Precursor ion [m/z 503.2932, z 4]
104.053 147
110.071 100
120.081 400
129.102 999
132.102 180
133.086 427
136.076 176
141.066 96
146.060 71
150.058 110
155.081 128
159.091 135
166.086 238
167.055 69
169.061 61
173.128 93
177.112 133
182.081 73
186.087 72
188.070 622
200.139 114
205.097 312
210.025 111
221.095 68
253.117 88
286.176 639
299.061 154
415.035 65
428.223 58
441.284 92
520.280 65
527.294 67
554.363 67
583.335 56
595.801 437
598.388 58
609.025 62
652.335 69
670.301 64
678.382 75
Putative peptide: ANKNVKDAMAKIQAKIPGL
Match confidence: 0.90
Other contenders: -
Modifications: none
Theoretical neutral mass: 2009.1456 Da
Mass error: -0.9 ppm
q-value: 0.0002
Source protein: Reticulon-4 (RTN4, Q9NQC3)
Protein positions: 1169-1187
Residues whose order the peaks leave open: A1-N2, K3-N4, D7-Q13, A14-I16, P17-G18
Assigned peaks:
104.053 147 immonium M
110.071 100 ?
120.081 400 ?
129.102 999 ?
132.102 180 y1
133.086 427 ?
136.076 176 ?
141.066 96 ?
146.060 71 ?
150.058 110 ?
155.081 128 ?
159.091 135 ?
166.086 238 ?
167.055 69 ?
169.061 61 b2-NH3
173.128 93 ?
177.112 133 ?
182.081 73 ?
186.087 72 b2
188.070 622 ?
200.139 114 ?
205.097 312 ?
210.025 111 ?
221.095 68 ?
253.117 88 ?
286.176 639 y3
299.061 154 ?
415.035 65 ?
428.223 58 b4
441.284 92 int(AKIQ)
520.280 65 ?
527.294 67 b5
554.363 67 ?
583.335 56 ?
595.801 437 ?
598.388 58 y6
609.025 62 y17(3+)
652.335 69 ?
670.301 64 ?
678.382 75 y13(2+)

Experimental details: The biological material was derived from Homo sapiens. Recorded for this sample: material: prefrontal cortex, sarkosyl-insoluble filament extract; clinical group: FTLD-TDP type C; extract: sarkosyl-insoluble, chymotrypsin digest; fraction: 4. Digested with chymotrypsin. The instrument was Q Exactive Plus, and the fragmentation method was HCD.